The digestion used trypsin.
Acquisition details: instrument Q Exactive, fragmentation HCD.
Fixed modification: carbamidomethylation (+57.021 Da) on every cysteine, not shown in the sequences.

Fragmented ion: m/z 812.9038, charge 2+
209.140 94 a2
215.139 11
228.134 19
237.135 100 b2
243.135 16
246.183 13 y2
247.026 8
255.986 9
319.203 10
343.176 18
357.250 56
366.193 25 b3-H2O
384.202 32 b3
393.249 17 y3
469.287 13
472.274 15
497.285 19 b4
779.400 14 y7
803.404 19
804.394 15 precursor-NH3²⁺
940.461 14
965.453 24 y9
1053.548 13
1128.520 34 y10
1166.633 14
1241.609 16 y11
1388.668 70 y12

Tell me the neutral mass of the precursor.
Computed: 1623.793 Da. Method: (m/z − 1.00728) × 2.

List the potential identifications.
HVFIYGEGAEEFVK (prob. 99%)

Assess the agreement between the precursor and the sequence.
Theoretical m/z 812.9039; mass error -0.2 ppm.

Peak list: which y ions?
y2, y3, y7, y9, y10, y11 and y12.

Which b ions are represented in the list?
b2, b3 and b4.

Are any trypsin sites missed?
None were missed.